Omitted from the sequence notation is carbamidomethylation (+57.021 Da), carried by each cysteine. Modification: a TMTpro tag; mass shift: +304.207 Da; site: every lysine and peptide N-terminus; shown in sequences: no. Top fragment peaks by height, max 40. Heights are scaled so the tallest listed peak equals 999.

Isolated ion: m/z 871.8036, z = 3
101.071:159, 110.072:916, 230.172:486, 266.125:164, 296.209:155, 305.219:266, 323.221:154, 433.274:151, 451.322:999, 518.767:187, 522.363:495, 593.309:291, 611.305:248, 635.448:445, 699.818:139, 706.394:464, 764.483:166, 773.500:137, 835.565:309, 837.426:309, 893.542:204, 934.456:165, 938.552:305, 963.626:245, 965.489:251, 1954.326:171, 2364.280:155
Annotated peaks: 451.32 [y1 +K], 522.36 [y2 +A], 635.45 [y3 +L], 835.57 [y5 +SI], 963.63 [y6 +Q], 433.27 [b1 +Q], 593.31 [b2 +C], 706.39 [b3 +I], 837.43 [b4 +M], 965.49 [b5 +Q], 266.13 [int. HQ], 101.07 [Imm-Q], 110.07 [Imm-H], 305.22 [intact tag]
Top candidate: QCIMQANAEYHQSILAK
Match confidence: 0.99
Modified residues: only the fixed ones | Elemental formula: C101[13C]14H187N27[15N]4O33S2 | Calculated monoisotopic mass: 2612.3700 Da | Precursor error: +7.3 ppm | Share of listed intensity explained: 67% | Cleavages seen: 10 of 16 | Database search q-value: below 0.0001 | Species: Mus musculus | Precursor neutral mass: 2612.389 Da

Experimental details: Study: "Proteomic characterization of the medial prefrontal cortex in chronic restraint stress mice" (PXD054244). The sample under study is from Mus musculus. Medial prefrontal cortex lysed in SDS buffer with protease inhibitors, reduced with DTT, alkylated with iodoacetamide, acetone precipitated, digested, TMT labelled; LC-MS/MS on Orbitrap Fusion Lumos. Sample conditions: material: medial prefrontal cortex. Digest: trypsin. Data acquired on Orbitrap Fusion Lumos.